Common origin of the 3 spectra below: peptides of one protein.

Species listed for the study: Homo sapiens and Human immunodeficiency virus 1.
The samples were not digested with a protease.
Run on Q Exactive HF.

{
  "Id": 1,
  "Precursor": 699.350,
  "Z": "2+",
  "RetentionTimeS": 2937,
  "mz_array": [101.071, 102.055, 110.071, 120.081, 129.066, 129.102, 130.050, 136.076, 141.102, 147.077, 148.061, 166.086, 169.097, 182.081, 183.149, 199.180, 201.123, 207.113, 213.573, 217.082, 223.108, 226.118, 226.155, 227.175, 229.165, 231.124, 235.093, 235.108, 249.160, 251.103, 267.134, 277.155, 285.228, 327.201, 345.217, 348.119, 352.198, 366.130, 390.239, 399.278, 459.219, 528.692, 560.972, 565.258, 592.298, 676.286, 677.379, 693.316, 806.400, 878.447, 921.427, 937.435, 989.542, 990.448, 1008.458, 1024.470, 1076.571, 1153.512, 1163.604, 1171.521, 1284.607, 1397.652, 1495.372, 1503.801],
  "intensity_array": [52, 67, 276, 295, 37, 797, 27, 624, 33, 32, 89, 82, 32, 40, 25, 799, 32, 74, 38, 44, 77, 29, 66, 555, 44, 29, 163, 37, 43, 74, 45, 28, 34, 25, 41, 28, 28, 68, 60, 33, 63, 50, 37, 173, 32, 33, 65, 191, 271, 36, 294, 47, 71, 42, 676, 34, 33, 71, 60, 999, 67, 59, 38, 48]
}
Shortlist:
#1 LLYSDLQRSSSE | 0.99
Fragment annotation: y10 at 1171.521, a2 at 199.180, y9 at 1008.458, imm(Y) at 136.076, b2 at 227.175, y8 at 921.427, y7 at 806.400, y6 at 693.316, y5 at 565.258, y2 at 235.093, y1 at 148.061, int YS-CO at 223.108, int YS at 251.103, b8 at 989.542, y10-H2O at 1153.512, int YSD at 366.130, y11 at 1284.607, imm(E) at 102.055, b10 at 1163.604, b3 at 390.239, imm(Q) at 101.071, y2-H2O at 217.082, int LY-CO at 249.160, y9-H2O at 990.448, y6-NH3 at 676.286, b9 at 1076.571, b5 at 592.298, int LY at 277.155, int YSD-H2O at 348.119, y1-H2O at 130.050

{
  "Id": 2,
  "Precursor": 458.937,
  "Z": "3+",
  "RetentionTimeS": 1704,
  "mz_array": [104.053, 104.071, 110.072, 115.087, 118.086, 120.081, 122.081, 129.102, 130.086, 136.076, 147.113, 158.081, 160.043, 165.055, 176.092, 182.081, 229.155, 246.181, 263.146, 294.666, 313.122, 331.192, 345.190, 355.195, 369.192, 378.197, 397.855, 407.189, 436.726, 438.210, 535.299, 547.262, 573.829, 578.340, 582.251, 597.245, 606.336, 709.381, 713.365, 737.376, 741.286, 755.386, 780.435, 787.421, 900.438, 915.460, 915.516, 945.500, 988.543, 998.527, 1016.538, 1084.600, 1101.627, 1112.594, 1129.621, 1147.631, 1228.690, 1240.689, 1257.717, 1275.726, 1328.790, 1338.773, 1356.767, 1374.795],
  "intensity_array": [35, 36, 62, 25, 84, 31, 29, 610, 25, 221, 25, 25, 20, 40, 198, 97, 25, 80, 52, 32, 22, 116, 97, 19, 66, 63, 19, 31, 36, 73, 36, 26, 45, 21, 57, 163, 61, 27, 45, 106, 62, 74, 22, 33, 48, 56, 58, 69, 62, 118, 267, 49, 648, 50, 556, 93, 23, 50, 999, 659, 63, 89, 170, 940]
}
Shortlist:
#1 RNFERNKAIKV | 0.98
Fragment annotation: b10 at 1257.717, precursor at 1374.795, a9 at 1101.627, b9 at 1129.621, b8 at 1016.538, b8-H2O at 998.527, y1 at 118.086, y2 at 246.181, b7 at 945.500, a8 at 988.543, b10-NH3 at 1240.689, b9-NH3 at 1112.594, imm(F) at 120.081, b4 at 547.262, y2-NH3 at 229.155

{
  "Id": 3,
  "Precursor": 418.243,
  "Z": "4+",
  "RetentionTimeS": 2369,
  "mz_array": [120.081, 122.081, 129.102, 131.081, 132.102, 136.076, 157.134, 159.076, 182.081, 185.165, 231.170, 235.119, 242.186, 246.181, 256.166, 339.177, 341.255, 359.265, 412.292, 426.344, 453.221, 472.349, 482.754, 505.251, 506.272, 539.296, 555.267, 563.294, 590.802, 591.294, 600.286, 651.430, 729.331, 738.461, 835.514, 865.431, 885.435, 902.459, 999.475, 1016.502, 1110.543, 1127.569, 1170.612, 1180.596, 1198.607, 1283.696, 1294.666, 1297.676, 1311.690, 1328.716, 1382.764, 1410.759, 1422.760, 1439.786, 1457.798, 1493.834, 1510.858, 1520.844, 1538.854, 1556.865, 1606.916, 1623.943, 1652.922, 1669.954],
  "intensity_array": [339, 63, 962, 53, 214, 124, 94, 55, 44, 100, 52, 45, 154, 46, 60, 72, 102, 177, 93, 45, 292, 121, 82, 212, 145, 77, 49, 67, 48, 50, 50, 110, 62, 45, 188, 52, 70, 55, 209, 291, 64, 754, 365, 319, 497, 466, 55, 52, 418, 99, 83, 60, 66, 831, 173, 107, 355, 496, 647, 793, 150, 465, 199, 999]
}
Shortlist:
#1 [-17.0265]-QARNFERNKAIKVI | 0.99
Fragment annotation: precursor at 1669.954, b12 at 1439.786, b9 at 1127.569, b13 at 1538.854, b10 at 1198.607, b13-H2O at 1520.844, a11 at 1283.696, b11 at 1311.690, a10 at 1170.612, a13 at 1510.858, imm(F) at 120.081, b10-H2O at 1180.596, b4 at 453.221, y1 at 132.102, b8 at 999.475, y3 at 359.265, int IK at 242.186, y4 at 472.349, y3-H2O at 341.255, int AIKV at 412.292, b3 at 339.177, b7 at 885.435, b12-NH3 at 1422.760, b9-NH3 at 1110.543, b6 at 729.331, b11-NH3 at 1294.666, y2 at 231.170, b5 at 600.286, b10-NH3++ at 591.294, b10-H2O++ at 590.802

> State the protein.
C-C chemokine receptor type 7 (CCR7, P32248, Homo sapiens).

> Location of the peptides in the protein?
LLYSDLQRSSSE (194-205), QARNFERNKAIKVI (252-265), RNFERNKAIKV (254-264).

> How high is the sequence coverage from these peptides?
They cover 26 of 378 residues (7%).